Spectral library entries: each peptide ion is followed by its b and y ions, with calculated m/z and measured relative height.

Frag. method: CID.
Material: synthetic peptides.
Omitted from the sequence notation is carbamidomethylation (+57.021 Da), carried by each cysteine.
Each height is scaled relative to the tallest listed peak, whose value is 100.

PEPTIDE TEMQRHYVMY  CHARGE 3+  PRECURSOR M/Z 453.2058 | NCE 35
m/z:182.0812; rel:20; label:y1
m/z:231.0975; rel:2; label:b2
m/z:313.1216; rel:3; label:y2
m/z:362.1380; rel:1; label:b3
m/z:473.7136; rel:3; label:b7^2
m/z:523.2478; rel:33; label:b8^2
m/z:564.2599; rel:7; label:y8^2
m/z:575.2534; rel:4; label:y4
m/z:588.7681; rel:100; label:b9^2
m/z:628.7812; rel:1; label:y9^2

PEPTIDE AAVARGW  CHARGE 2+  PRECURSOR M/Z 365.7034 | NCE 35
m/z:143.0815; rel:29; label:b2
m/z:205.0972; rel:15; label:y1
m/z:242.1499; rel:20; label:b3
m/z:262.1186; rel:5; label:y2
m/z:294.6663; rel:70; label:y5^2
m/z:313.1870; rel:5; label:b4
m/z:330.1848; rel:6; label:y6^2
m/z:418.2197; rel:8; label:y3
m/z:469.2881; rel:6; label:b5
m/z:489.2568; rel:70; label:y4
m/z:526.3096; rel:7; label:b6
m/z:588.3253; rel:100; label:y5
m/z:659.3624; rel:4; label:y6

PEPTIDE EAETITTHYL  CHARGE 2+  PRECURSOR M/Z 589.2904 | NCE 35
m/z:201.0870; rel:4; label:b2
m/z:295.1652; rel:11; label:y2
m/z:330.1296; rel:3; label:b3
m/z:374.2054; rel:1; label:y6^2
m/z:424.7292; rel:6; label:y7^2
m/z:431.1772; rel:9; label:b4
m/z:432.2242; rel:15; label:y3
m/z:442.2114; rel:4; label:b8^2
m/z:489.2505; rel:8; label:y8^2
m/z:523.7431; rel:51; label:b9^2
m/z:524.7691; rel:30; label:y9^2
m/z:533.2719; rel:33; label:y4
m/z:544.2613; rel:15; label:b5
m/z:634.3195; rel:100; label:y5
m/z:645.3090; rel:5; label:b6
m/z:746.3567; rel:4; label:b7
m/z:747.4036; rel:20; label:y6
m/z:848.4512; rel:17; label:y7
m/z:883.4156; rel:14; label:b8
m/z:977.4938; rel:6; label:y8
m/z:1046.4789; rel:5; label:b9

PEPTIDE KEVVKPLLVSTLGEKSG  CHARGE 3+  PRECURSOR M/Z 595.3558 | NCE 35
m/z:228.6445; rel:2; label:b4^2
m/z:239.1188; rel:1; label:y5^2
m/z:258.1448; rel:7; label:b2
m/z:291.1663; rel:7; label:y3
m/z:295.6609; rel:2; label:y6^2
m/z:341.2183; rel:1; label:b6^2
m/z:357.2133; rel:9; label:b3
m/z:389.7007; rel:7; label:y8^2
m/z:397.7604; rel:4; label:b7^2
m/z:420.2089; rel:5; label:y4
m/z:439.2349; rel:8; label:y9^2
m/z:454.3024; rel:7; label:b8^2
m/z:456.2816; rel:33; label:b4
m/z:477.2303; rel:63; label:y5
m/z:495.7769; rel:8; label:y10^2
m/z:503.8366; rel:25; label:b9^2
m/z:547.3526; rel:12; label:b10^2
m/z:552.3190; rel:9; label:y11^2
m/z:584.3766; rel:14; label:b5
m/z:590.3144; rel:5; label:y6
m/z:600.8453; rel:1; label:y12^2
m/z:654.4185; rel:36; label:b12^2
m/z:664.8928; rel:5; label:y13^2
m/z:681.4294; rel:1; label:b6
m/z:682.9292; rel:12; label:b13^2
m/z:691.3621; rel:23; label:y7
m/z:714.4271; rel:10; label:y14^2
m/z:747.4505; rel:42; label:b14^2
m/z:763.9612; rel:30; label:y15^2
m/z:778.3941; rel:59; label:y8
m/z:794.5134; rel:4; label:b7
m/z:811.4980; rel:37; label:b15^2
m/z:828.4825; rel:100; label:y16^2
m/z:855.0140; rel:3; label:b16^2
m/z:877.4625; rel:19; label:y9
m/z:907.5975; rel:5; label:b8
m/z:990.5466; rel:5; label:y10
m/z:1006.6660; rel:6; label:b9
m/z:1093.6980; rel:1; label:b10
m/z:1200.6835; rel:3; label:y12

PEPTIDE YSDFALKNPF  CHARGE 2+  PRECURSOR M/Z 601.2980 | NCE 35
m/z:251.1026; rel:12; label:b2
m/z:263.1390; rel:96; label:y2
m/z:309.6841; rel:16; label:y5^2
m/z:345.2027; rel:4; label:y6^2
m/z:366.1296; rel:24; label:b3
m/z:377.1819; rel:26; label:y3
m/z:413.2107; rel:5; label:b7^2
m/z:418.7369; rel:4; label:y7^2
m/z:470.2322; rel:17; label:b8^2
m/z:476.2504; rel:1; label:y8^2
m/z:505.2769; rel:73; label:y4
m/z:513.1980; rel:13; label:b4
m/z:518.7585; rel:17; label:b9^2
m/z:519.7664; rel:27; label:y9^2
m/z:584.2351; rel:71; label:b5
m/z:618.3610; rel:53; label:y5
m/z:689.3981; rel:54; label:y6
m/z:697.3192; rel:40; label:b6
m/z:825.4141; rel:20; label:b7
m/z:836.4665; rel:15; label:y7
m/z:939.4570; rel:100; label:b8
m/z:951.4935; rel:20; label:y8
m/z:1036.5098; rel:1; label:b9
m/z:1038.5255; rel:6; label:y9

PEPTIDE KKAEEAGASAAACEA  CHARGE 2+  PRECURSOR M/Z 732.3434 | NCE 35
m/z:257.1972; rel:2; label:b2
m/z:328.2343; rel:2; label:b3
m/z:357.6927; rel:2; label:b7^2
m/z:379.1282; rel:25; label:y3
m/z:450.1653; rel:9; label:y4
m/z:457.2769; rel:6; label:b4
m/z:472.2458; rel:2; label:b10^2
m/z:507.7644; rel:5; label:b11^2
m/z:521.2025; rel:10; label:y5
m/z:543.2829; rel:14; label:b12^2
m/z:586.3195; rel:13; label:b5
m/z:592.2396; rel:8; label:y6
m/z:623.2982; rel:49; label:b13^2
m/z:657.3566; rel:21; label:b6
m/z:668.2959; rel:4; label:y14^2
m/z:679.2715; rel:38; label:y7
m/z:687.8195; rel:100; label:b14^2
m/z:714.3781; rel:19; label:b7
m/z:750.3087; rel:2; label:y8
m/z:785.4152; rel:32; label:b8
m/z:807.3301; rel:8; label:y9
m/z:872.4472; rel:17; label:b9
m/z:878.3672; rel:10; label:y10
m/z:943.4843; rel:34; label:b10
m/z:1007.4099; rel:6; label:y11
m/z:1014.5214; rel:50; label:b11
m/z:1085.5586; rel:64; label:b12
m/z:1136.4524; rel:3; label:y12
m/z:1207.4895; rel:6; label:y13
m/z:1245.5892; rel:9; label:b13
m/z:1335.5845; rel:5; label:y14

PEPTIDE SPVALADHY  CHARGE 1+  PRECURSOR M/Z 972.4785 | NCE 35
m/z:284.1605; rel:2; label:b3
m/z:319.1401; rel:14; label:y2
m/z:355.1976; rel:7; label:b4
m/z:434.1670; rel:16; label:y3
m/z:468.2816; rel:16; label:b5
m/z:505.2041; rel:24; label:y4
m/z:539.3188; rel:20; label:b6
m/z:618.2882; rel:26; label:y5
m/z:654.3457; rel:51; label:b7
m/z:689.3253; rel:63; label:y6
m/z:788.3937; rel:21; label:y7
m/z:791.4046; rel:100; label:b8
m/z:885.4465; rel:5; label:y8

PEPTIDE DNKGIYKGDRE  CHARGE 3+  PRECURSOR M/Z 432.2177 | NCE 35
m/z:302.6561; rel:15; label:y5^2
m/z:304.1616; rel:11; label:y2
m/z:346.1741; rel:4; label:b6^2
m/z:384.1878; rel:22; label:y6^2
m/z:410.2216; rel:7; label:b7^2
m/z:415.1936; rel:26; label:b4
m/z:419.1885; rel:7; label:y3
m/z:469.2405; rel:59; label:y8^2
m/z:476.2100; rel:100; label:y4
m/z:496.2458; rel:7; label:b9^2
m/z:528.2776; rel:11; label:b5
m/z:533.2880; rel:70; label:y9^2
m/z:574.2964; rel:7; label:b10^2
m/z:590.3094; rel:22; label:y10^2
m/z:604.3049; rel:15; label:y5
m/z:691.3409; rel:19; label:b6

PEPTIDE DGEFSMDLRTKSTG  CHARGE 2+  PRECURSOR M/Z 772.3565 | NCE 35
m/z:302.0983; rel:9; label:b3
m/z:381.7271; rel:2; label:y7^2
m/z:392.2140; rel:2; label:y4
m/z:439.2405; rel:1; label:y8^2
m/z:449.1667; rel:5; label:b4
m/z:493.2617; rel:5; label:y5
m/z:504.7608; rel:2; label:y9^2
m/z:536.1987; rel:5; label:b5
m/z:548.2768; rel:9; label:y10^2
m/z:576.7531; rel:2; label:b10^2
m/z:621.8110; rel:40; label:y11^2
m/z:640.8006; rel:6; label:b11^2
m/z:649.3628; rel:22; label:y6
m/z:667.2392; rel:5; label:b6
m/z:684.3167; rel:39; label:b12^2
m/z:686.3323; rel:8; label:y12^2
m/z:714.8430; rel:100; label:y13^2
m/z:734.8405; rel:12; label:b13^2
m/z:762.4468; rel:24; label:y7
m/z:782.2662; rel:3; label:b7
m/z:877.4738; rel:29; label:y8
m/z:895.3502; rel:3; label:b8
m/z:1008.5143; rel:20; label:y9
m/z:1051.4513; rel:15; label:b9
m/z:1095.5463; rel:28; label:y10
m/z:1152.4990; rel:10; label:b10
m/z:1242.6147; rel:6; label:y11
m/z:1280.5940; rel:12; label:b11

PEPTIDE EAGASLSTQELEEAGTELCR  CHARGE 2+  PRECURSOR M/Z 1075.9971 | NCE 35
m/z:335.1496; rel:5; label:y2
m/z:448.2337; rel:17; label:y3
m/z:529.2617; rel:4; label:b6
m/z:577.2762; rel:21; label:y4
m/z:616.2937; rel:2; label:b7
m/z:678.3239; rel:19; label:y5
m/z:717.3414; rel:8; label:b8
m/z:735.3454; rel:100; label:y6
m/z:806.3825; rel:63; label:y7
m/z:811.8699; rel:1; label:y14^2
m/z:845.4000; rel:5; label:b9
m/z:868.4120; rel:1; label:y15^2
m/z:911.9280; rel:5; label:y16^2
m/z:935.4251; rel:66; label:y8
m/z:947.4465; rel:5; label:y17^2
m/z:974.4425; rel:10; label:b10
m/z:975.9573; rel:8; label:y18^2
m/z:1011.4758; rel:7; label:y19^2
m/z:1064.4677; rel:37; label:y9
m/z:1087.5266; rel:3; label:b11
m/z:1177.5518; rel:39; label:y10
m/z:1216.5692; rel:19; label:b12
m/z:1306.5944; rel:40; label:y11
m/z:1345.6118; rel:16; label:b13
m/z:1416.6489; rel:25; label:b14
m/z:1434.6530; rel:21; label:y12
m/z:1473.6704; rel:4; label:b15
m/z:1535.7006; rel:24; label:y13
m/z:1574.7180; rel:5; label:b16
m/z:1622.7327; rel:44; label:y14
m/z:1703.7606; rel:5; label:b17
m/z:1735.8167; rel:6; label:y15
m/z:1816.8447; rel:3; label:b18
m/z:1822.8488; rel:5; label:y16
m/z:1976.8754; rel:2; label:b19